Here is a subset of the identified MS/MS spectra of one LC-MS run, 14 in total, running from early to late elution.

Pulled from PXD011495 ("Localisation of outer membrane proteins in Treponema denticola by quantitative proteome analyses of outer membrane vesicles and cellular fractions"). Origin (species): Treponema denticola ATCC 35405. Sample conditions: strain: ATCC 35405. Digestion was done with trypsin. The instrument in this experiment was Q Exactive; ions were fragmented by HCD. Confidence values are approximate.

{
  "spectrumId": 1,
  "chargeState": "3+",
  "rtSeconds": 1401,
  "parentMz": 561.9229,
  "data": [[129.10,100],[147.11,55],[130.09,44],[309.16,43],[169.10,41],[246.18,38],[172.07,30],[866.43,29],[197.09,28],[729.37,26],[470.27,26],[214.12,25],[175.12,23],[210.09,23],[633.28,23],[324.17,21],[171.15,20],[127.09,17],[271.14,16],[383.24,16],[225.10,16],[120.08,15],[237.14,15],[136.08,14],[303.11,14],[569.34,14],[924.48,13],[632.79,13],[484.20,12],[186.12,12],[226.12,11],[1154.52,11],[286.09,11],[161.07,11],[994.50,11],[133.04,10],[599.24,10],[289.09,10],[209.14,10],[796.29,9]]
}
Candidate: VNGMQC(+57.02)QHC(+57.02)VSHVK
Chance of being right: 99%
Chemical formula: C67H110N24O21S3
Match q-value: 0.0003
Species: Treponema denticola
What each peak is: 129.10 [y1-H2O], 130.09 [y1-NH3], 133.04 [imm C(cam)], 147.11 [y1], 172.07 [int(NG)], 186.12 [a2], 197.09 [b2-NH3], 209.14 [int(HV-CO)], 214.12 [b2], 225.10 [int(SH)], 237.14 [int(HV)], 246.18 [y2], 271.14 [b3], 289.09 [int(QC(+57.02))], 303.11 [int(NGM)], 324.17 [int(VSH)], 383.24 [y3], 470.27 [y4], 484.20 [int(HC(+57.02)VS)], 569.34 [y5], 599.24 [b10-NH3++], 632.79 [y10-H2O++], 633.28 [y10-NH3++], 729.37 [y6], 866.43 [y7], 994.50 [y8], 1154.52 [y9]

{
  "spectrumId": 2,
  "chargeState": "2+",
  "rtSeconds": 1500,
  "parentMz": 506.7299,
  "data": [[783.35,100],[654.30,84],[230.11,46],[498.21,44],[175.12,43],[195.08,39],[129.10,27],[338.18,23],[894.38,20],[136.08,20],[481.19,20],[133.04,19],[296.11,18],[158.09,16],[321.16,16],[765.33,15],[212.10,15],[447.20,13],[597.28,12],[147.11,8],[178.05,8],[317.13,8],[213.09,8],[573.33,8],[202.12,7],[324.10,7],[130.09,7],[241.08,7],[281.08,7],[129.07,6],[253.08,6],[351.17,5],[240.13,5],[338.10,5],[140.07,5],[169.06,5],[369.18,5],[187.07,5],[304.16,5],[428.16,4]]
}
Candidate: TQEGVC(+57.02)YR
Chance of being right: 99%
Chemical formula: C41H65N13O15S
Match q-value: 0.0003
Species: Treponema denticola
What each peak is: 133.04 [imm C(cam)], 136.08 [imm Y], 158.09 [y1-NH3], 169.06 [int(EG-H2O)], 175.12 [y1], 187.07 [int(EG)], 202.12 [a2], 212.10 [b2-H2O], 213.09 [b2-NH3], 230.11 [b2], 296.11 [int(C(+57.02)Y-CO)], 317.13 [int(GVC(+57.02))], 321.16 [y2-NH3], 324.10 [int(C(+57.02)Y)], 338.18 [y2], 447.20 [y7-H2O++], 481.19 [y3-NH3], 498.21 [y3], 597.28 [y4], 654.30 [y5], 765.33 [y6-H2O], 783.35 [y6], 894.38 [y7-NH3]

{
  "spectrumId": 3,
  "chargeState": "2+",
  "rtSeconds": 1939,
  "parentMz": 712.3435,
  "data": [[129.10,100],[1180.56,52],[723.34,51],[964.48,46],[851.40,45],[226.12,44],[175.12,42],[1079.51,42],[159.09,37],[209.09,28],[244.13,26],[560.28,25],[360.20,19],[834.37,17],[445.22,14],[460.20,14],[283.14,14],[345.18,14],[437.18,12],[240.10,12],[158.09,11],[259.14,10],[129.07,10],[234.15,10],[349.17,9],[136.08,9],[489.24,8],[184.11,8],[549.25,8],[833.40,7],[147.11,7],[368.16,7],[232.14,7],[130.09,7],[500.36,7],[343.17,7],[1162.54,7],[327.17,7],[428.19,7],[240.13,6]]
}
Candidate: DKTDLQYAENAR
Chance of being right: 99%
Chemical formula: C59H94N18O23
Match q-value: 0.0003
Species: Treponema denticola
What each peak is: 136.08 [imm Y], 158.09 [y1-NH3], 175.12 [y1], 226.12 [b2-H2O], 244.13 [b2], 327.17 [b3-H2O], 343.17 [y3-NH3], 345.18 [b3], 360.20 [y3], 460.20 [b4], 489.24 [y4], 560.28 [y5], 723.34 [y6], 833.40 [y7-H2O], 834.37 [y7-NH3], 851.40 [y7], 964.48 [y8], 1079.51 [y9], 1162.54 [y10-H2O], 1180.56 [y10]

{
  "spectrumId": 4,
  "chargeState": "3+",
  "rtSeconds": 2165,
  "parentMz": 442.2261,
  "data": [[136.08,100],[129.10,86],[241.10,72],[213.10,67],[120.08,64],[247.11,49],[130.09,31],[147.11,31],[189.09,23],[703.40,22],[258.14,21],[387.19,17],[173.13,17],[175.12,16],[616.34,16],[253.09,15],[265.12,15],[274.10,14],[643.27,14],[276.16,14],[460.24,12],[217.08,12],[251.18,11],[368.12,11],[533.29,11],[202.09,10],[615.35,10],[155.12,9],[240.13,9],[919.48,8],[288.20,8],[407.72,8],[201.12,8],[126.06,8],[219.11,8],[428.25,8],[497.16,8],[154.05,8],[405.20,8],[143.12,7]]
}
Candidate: EYLSEGLKEEK
Chance of being right: 99%
Chemical formula: C58H93N13O22
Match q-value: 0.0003
Species: Treponema denticola
What each peak is: 129.10 [y1-H2O], 130.09 [y1-NH3], 136.08 [imm Y], 147.11 [y1], 258.14 [y2-H2O], 265.12 [a2], 274.10 [int(SEG)], 276.16 [y2], 387.19 [y3-H2O], 405.20 [y3], 407.72 [y7-H2O++], 428.25 [int(EGLK)], 460.24 [y8++], 533.29 [y4], 703.40 [y6], 919.48 [y8]

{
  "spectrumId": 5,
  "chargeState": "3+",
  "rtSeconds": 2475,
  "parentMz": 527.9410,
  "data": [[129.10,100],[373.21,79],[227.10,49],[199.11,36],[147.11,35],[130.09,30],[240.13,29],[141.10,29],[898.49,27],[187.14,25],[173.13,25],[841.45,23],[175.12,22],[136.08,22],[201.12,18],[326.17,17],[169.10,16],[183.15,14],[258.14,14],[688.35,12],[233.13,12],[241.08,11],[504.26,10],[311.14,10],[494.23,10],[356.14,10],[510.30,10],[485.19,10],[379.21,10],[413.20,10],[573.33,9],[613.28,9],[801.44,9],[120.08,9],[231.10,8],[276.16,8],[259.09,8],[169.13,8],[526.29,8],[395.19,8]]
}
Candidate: APEEEKPLDSLPEK
Chance of being right: 99%
Chemical formula: C69H112N16O26
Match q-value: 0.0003
Species: Treponema denticola
What each peak is: 129.10 [y1-H2O], 130.09 [y1-NH3], 141.10 [a2], 147.11 [y1], 169.10 [b2], 258.14 [y2-H2O], 276.16 [y2], 326.17 [int(PLD)], 356.14 [int(PEE)], 373.21 [y3], 413.20 [int(PLDS)], 485.19 [int(PEEE)], 504.26 [y13+++], 526.29 [int(PLDSL)], 573.33 [y5], 613.28 [int(PEEEK)], 688.35 [y6], 801.44 [y7], 898.49 [y8]

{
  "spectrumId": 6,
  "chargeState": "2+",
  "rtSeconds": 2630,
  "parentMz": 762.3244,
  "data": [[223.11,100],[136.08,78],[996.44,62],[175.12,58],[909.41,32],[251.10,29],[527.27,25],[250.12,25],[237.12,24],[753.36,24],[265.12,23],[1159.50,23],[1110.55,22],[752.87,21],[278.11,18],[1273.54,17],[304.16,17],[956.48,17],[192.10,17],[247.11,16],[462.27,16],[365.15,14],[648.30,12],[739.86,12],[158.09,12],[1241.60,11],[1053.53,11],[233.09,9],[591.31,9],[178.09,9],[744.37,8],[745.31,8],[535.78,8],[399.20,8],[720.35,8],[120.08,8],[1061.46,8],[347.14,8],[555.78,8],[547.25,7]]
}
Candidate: SYNYSFNTNEER
Chance of being right: 99%
Chemical formula: C65H90N18O25
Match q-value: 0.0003
Species: Treponema denticola
What each peak is: 120.08 [imm F], 136.08 [imm Y], 158.09 [y1-NH3], 175.12 [y1], 223.11 [a2], 233.09 [b2-H2O], 250.12 [int(YN-CO)], 251.10 [b2], 278.11 [int(YN)], 304.16 [y2], 347.14 [b3-H2O], 365.15 [b3], 547.25 [y4], 648.30 [y5], 745.31 [y6-NH3], 909.41 [y7], 996.44 [y8], 1159.50 [y9], 1273.54 [y10]

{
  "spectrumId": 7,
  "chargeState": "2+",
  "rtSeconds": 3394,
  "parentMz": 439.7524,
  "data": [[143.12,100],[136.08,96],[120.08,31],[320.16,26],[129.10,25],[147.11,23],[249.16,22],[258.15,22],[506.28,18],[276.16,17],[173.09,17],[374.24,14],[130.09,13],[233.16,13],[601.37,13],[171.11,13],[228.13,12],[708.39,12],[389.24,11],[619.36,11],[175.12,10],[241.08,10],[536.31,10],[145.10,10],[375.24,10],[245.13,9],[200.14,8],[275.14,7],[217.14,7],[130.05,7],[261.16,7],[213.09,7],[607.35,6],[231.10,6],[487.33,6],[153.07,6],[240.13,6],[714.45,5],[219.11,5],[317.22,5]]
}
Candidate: GITAFIEK
Chance of being right: 99%
Chemical formula: C41H67N9O12
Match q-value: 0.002
Species: Treponema denticola
What each peak is: 120.08 [imm F], 129.10 [y1-H2O], 130.09 [y1-NH3], 143.12 [a2], 147.11 [y1], 171.11 [b2], 258.15 [y2-H2O], 276.16 [y2], 320.16 [int(TAF)], 389.24 [y3], 536.31 [y4], 607.35 [y5], 708.39 [y6]

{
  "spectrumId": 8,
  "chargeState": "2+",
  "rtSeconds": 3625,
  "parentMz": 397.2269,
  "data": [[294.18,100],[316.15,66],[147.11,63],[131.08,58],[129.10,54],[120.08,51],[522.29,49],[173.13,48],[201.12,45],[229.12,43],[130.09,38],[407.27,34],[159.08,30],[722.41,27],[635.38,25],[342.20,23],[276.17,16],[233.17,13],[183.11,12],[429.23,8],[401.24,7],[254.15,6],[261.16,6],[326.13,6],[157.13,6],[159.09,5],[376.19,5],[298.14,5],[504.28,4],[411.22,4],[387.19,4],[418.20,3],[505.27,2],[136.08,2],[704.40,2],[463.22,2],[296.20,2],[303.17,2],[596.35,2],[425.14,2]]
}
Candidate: ASLDLFK
Chance of being right: 99%
Chemical formula: C37H60N8O11
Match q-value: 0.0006
Species: Treponema denticola
What each peak is: 120.08 [imm F], 129.10 [y1-H2O], 130.09 [y1-NH3], 131.08 [a2], 147.11 [y1], 159.08 [b2], 173.13 [int(SL-CO)], 183.11 [int(SL-H2O)], 201.12 [int(SL)], 229.12 [int(LD)], 233.17 [int(LF-CO)], 254.15 [b3-H2O], 261.16 [int(LF)], 276.17 [y2-H2O], 294.18 [y2], 298.14 [int(SLD-H2O)], 316.15 [int(SLD)], 342.20 [int(LDL)], 376.19 [int(DLF)], 387.19 [b4], 407.27 [y3], 429.23 [int(SLDL)], 504.28 [y4-H2O], 505.27 [y4-NH3], 522.29 [y4], 635.38 [y5], 704.40 [y6-H2O], 722.41 [y6]

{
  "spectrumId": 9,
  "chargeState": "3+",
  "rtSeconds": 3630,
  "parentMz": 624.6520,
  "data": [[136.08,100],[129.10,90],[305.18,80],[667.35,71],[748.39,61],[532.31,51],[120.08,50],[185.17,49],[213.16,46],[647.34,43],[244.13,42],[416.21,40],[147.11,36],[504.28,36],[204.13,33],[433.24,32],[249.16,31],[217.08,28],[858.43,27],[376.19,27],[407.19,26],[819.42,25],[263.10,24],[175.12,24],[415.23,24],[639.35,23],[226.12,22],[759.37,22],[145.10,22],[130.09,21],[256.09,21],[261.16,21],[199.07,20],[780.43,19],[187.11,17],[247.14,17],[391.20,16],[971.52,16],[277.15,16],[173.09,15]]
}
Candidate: KDFLYIGDTATDVQTGK
Chance of being right: 99%
Chemical formula: C83H130N20O29
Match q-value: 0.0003
Species: Treponema denticola
What each peak is: 120.08 [imm F], 129.10 [y1-H2O], 130.09 [y1-NH3], 136.08 [imm Y], 145.10 [int(TA-CO)], 147.11 [y1], 173.09 [int(TA)], 187.11 [y2-NH3], 199.07 [int(DT-H2O)], 204.13 [y2], 217.08 [int(DT)], 226.12 [b2-H2O], 244.13 [b2], 249.16 [int(LY-CO)], 261.16 [int(FL)], 263.10 [int(DF)], 277.15 [int(LY)], 305.18 [y3], 376.19 [int(DFL)], 391.20 [b3], 415.23 [y4-H2O], 416.21 [y4-NH3], 433.24 [y4], 504.28 [b4], 532.31 [y5], 639.35 [a5], 647.34 [y6], 667.35 [b5], 748.39 [y7], 780.43 [b6], 819.42 [y8]

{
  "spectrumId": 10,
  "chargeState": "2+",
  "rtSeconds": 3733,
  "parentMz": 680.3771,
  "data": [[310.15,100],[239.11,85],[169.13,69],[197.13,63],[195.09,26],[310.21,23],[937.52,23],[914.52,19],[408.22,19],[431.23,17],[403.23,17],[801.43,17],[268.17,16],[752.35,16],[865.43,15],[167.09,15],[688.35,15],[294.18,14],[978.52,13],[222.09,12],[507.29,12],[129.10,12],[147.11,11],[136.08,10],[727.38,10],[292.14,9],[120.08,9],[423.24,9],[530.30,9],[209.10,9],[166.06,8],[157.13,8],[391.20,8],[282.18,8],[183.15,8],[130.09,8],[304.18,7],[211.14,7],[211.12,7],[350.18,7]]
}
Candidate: THALPLGYVNFK
Chance of being right: 99%
Chemical formula: C65H98N16O16
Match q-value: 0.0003
Species: Treponema denticola
What each peak is: 120.08 [imm F], 129.10 [y1-H2O], 130.09 [y1-NH3], 136.08 [imm Y], 147.11 [y1], 183.15 [int(LP-CO)], 209.10 [int(HA)], 211.12 [a2], 211.14 [int(LP)], 239.11 [b2], 268.17 [int(PLG)], 282.18 [int(ALP)], 292.14 [b3-H2O], 294.18 [y2], 310.15 [b3], 391.20 [y3-NH3], 408.22 [y3], 423.24 [b4], 431.23 [int(PLGY)], 507.29 [y4], 530.30 [int(PLGYV)], 727.38 [y6], 937.52 [y8]

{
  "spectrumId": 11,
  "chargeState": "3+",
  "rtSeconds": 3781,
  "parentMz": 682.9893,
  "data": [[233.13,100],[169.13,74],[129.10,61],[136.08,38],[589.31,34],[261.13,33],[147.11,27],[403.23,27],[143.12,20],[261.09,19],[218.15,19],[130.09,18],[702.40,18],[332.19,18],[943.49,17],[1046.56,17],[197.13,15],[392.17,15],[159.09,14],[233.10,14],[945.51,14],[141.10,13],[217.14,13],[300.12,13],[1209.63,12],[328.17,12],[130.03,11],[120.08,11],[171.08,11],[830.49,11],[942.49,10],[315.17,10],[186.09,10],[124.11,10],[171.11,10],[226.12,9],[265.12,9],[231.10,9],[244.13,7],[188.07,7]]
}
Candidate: M(+15.99)LMESTEYTDKLWANAK
Chance of being right: 95%
Chemical formula: C89H139N21O30S2
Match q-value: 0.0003
Species: Treponema denticola
What each peak is: 129.10 [y1-H2O], 130.09 [y1-NH3], 136.08 [imm Y], 147.11 [y1], 159.09 [imm W], 186.09 [int(AN)], 197.13 [b2-CH4SO], 218.15 [y2], 231.10 [int(TE)], 233.10 [int(ME-CO)], 233.13 [a2], 244.13 [int(DK)], 261.09 [int(ME)], 261.13 [b2], 265.12 [int(YT)], 315.17 [y3-NH3], 328.17 [b3-CH4SO], 332.19 [y3], 392.17 [b3], 403.23 [y4], 589.31 [y5], 702.40 [y6], 830.49 [y7], 945.51 [y8], 1046.56 [y9], 1209.63 [y10]

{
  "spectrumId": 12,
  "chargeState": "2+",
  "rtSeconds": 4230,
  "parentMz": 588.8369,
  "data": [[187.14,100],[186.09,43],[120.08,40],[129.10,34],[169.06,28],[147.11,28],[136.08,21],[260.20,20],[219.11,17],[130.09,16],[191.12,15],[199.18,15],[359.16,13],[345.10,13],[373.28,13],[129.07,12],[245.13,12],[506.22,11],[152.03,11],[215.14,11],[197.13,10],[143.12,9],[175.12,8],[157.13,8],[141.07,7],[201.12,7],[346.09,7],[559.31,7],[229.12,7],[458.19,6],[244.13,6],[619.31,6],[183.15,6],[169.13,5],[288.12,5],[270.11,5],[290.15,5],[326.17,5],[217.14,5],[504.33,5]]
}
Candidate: GQIDTAAFILK
Chance of being right: 90%
Chemical formula: C54H89N13O16
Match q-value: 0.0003
Species: Treponema denticola
What each peak is: 120.08 [imm F], 129.10 [y1-H2O], 130.09 [y1-NH3], 147.11 [y1], 169.06 [b2-NH3], 186.09 [b2], 244.13 [int(TAA)], 260.20 [y2], 270.11 [int(DTA-H2O)], 288.12 [int(DTA)], 290.15 [int(AAF)], 359.16 [int(DTAA)], 373.28 [y3]

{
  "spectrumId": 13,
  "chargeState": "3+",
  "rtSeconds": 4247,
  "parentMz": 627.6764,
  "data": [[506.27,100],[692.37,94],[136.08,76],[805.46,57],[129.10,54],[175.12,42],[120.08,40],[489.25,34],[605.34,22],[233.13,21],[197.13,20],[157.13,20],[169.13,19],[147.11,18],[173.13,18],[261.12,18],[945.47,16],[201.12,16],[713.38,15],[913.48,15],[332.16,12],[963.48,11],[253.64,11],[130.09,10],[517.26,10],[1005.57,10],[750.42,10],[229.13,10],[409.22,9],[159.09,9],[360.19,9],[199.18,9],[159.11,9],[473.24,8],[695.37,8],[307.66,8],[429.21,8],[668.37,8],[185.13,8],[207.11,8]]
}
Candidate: TKEGTPVYSILSVPYAR
Chance of being right: 99%
Chemical formula: C86H137N21O26
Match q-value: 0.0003
Species: Treponema denticola
What each peak is: 136.08 [imm Y], 169.13 [int(PV-CO)], 173.13 [int(SI-CO)], 175.12 [y1], 197.13 [int(PV)], 201.12 [int(SI)], 229.13 [y2-NH3], 233.13 [int(PY-CO)], 253.64 [y4++], 261.12 [int(PY)], 307.66 [b6++], 332.16 [int(PYA)], 360.19 [int(PVY)], 409.22 [y3], 473.24 [b9-H2O++], 489.25 [y4-NH3], 506.27 [y4], 517.26 [b5], 605.34 [y5], 692.37 [y6], 695.37 [b7-H2O], 713.38 [b7], 805.46 [y7], 945.47 [b9-H2O], 963.48 [b9], 1005.57 [y9]

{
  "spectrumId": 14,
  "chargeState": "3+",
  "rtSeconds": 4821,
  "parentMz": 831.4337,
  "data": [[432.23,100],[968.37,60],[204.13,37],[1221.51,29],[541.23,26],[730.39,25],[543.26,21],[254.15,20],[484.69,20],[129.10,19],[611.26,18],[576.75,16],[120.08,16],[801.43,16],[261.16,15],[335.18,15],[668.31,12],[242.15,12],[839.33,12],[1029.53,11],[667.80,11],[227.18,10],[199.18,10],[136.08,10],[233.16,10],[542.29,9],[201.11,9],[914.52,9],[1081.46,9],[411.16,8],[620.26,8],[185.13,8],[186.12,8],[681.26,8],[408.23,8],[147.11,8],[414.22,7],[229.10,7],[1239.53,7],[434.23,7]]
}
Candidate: HNNAEDSAEIASILLLAGIQPMGK
Chance of being right: 99%
Chemical formula: C107H178N30O36S
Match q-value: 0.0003
Species: Treponema denticola
What each peak is: 129.10 [y1-H2O], 147.11 [y1], 185.13 [int(IA)], 186.12 [y2-H2O], 199.18 [int(IL-CO)], 201.11 [int(PM-CO)], 204.13 [y2], 227.18 [int(IL)], 229.10 [int(PM)], 242.15 [int(IQ)], 335.18 [y3], 411.16 [b8-H2O++], 432.23 [y4], 484.69 [b9++], 541.23 [b10++], 543.26 [y5-NH3], 576.75 [b11++], 611.26 [b12-H2O++], 620.26 [b12++], 667.80 [b13-H2O++], 668.31 [b13-H2O++ M+1], 681.26 [b6], 730.39 [y7], 801.43 [y8], 839.33 [b8], 914.52 [y9], 968.37 [b9], 1081.46 [b10], 1221.51 [b12-H2O], 1239.53 [b12]